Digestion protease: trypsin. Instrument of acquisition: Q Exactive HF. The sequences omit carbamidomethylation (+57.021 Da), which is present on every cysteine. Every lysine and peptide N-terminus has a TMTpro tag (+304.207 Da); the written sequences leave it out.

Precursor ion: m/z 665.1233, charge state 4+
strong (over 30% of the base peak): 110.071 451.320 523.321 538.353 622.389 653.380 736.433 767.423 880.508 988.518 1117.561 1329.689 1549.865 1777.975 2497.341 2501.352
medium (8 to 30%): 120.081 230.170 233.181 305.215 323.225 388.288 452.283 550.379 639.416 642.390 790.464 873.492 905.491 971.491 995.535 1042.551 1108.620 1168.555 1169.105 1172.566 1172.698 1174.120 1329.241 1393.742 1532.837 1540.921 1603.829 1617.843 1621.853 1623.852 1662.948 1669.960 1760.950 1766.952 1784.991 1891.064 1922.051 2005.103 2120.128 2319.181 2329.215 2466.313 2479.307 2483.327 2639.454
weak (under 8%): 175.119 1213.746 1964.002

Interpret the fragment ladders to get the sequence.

Precursor: m/z 665.1233; charge: 4+; neutral mass: 2656.464 Da.

y fragments, read from the C-terminus, starting with one water and one proton (19.018):
y1 451.320: +432.302 = K(+304.21)
y2 538.353: +87.033 = S
y3 653.380: +115.027 = D
y4 767.423: +114.043 = N
y5 880.508: +113.085 = L/I
y6 995.535: +115.027 = D
y7 1108.620: +113.085 = L/I
y8 1540.921: +432.301 = K(+304.21)
y9 1669.960: +129.039 = E
y10 1784.991: +115.031 = D
y11 1922.051: +137.060 = H
The whole peptide (MH+) lies 735.42 above the last y ion, matching residues left unassigned

b series (read from the N-terminus; start 1.007, a proton):
b1 452.283: +451.276 = F with the terminal +304.21
b2 523.321: +71.038 = A
b3 622.389: +99.068 = V
b4 736.433: +114.044 = N
b5 873.492: +137.059 = H
b6 988.518: +115.026 = D
b7 1117.561: +129.043 = E
b8 1549.865: +432.304 = K(+304.21)
b9 1662.948: +113.083 = L/I
b10 1777.975: +115.027 = D
b11 1891.064: +113.089 = L/I
b12 2005.103: +114.039 = N
b13 2120.128: +115.025 = D
Remainder from the last b ion to MH+ minus water: 519.33 = a gap consistent with K(+304.21) + S

Match: FAVNHDEKLDLNDSK, calculated mass 2656.464 Da. The masses do not tell L from I, so that choice is not read from the ladders.

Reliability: very strong, 99%
Identified fragments: 451.320 -> y1+ | 538.353 -> y2+ | 653.380 -> y3+ | 767.423 -> y4+ | 880.508 -> y5+ | 995.535 -> y6+ | 1108.620 -> y7+ | 1540.921 -> y8+ | 1669.960 -> y9+ | 1784.991 -> y10+ | 1922.051 -> y11+ | 452.283 -> b1+ | 523.321 -> b2+ | 622.389 -> b3+ | 736.433 -> b4+ | 873.492 -> b5+ | 988.518 -> b6+ | 1117.561 -> b7+ | 1549.865 -> b8+ | 1662.948 -> b9+ | 1777.975 -> b10+ | 1891.064 -> b11+ | 2005.103 -> b12+ | 2120.128 -> b13+ | 971.491 -> b6-NH3+ | 1532.837 -> b8-NH3+ | 1760.950 -> b10-NH3+ | 1329.241 -> p++ | 790.464 -> internal DEKL | 110.071 -> imm H | 120.081 -> imm F | 305.215 -> tag ion